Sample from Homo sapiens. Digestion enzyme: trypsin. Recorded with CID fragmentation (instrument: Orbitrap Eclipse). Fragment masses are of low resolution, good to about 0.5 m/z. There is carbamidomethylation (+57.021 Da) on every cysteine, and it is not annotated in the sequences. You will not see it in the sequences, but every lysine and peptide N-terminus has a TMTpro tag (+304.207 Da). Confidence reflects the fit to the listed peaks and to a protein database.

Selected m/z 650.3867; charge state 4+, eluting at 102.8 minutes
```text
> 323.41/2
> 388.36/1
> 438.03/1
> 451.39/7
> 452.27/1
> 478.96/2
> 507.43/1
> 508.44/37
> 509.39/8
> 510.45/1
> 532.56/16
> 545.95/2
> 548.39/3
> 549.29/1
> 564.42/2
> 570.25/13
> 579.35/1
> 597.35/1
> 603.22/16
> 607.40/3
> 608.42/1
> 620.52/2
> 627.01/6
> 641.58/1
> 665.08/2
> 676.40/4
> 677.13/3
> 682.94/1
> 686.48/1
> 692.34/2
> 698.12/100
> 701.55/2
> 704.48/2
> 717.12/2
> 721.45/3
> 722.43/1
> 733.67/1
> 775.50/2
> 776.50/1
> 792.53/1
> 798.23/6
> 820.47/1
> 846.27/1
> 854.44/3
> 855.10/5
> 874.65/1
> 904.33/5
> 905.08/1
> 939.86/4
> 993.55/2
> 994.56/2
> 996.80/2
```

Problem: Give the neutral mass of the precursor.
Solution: Using (m/z − 1.00728) × 4, the mass is 2597.518 Da.

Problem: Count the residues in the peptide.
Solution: 16 amino acid residues.

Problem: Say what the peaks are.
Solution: y1 +K 451.39, y2 +G 508.44, y3 +V 607.40, y4 +N 721.45, b7++ 676.40, b9++ +NE 798.23, b10++ +I 854.44, b11++ +V 904.33, b12++ +A 939.86, y1 13C 452.27, y2 13C 509.39, y3 13C 608.42, y4 13C 722.43

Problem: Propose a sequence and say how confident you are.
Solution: ASEVEVKNEIVANVGK (secure, 99%)

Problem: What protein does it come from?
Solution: Leucine-rich repeat flightless-interacting protein 1 (LRRFIP1, Q32MZ4), residues 299 to 314.

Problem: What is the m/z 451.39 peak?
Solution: m/z 451.39 is due to y1, that is, the last residue (K), charge 1+.

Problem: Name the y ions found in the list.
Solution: y1, y2, y3 and y4.

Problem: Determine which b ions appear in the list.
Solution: b7, b9, b10, b11 and b12.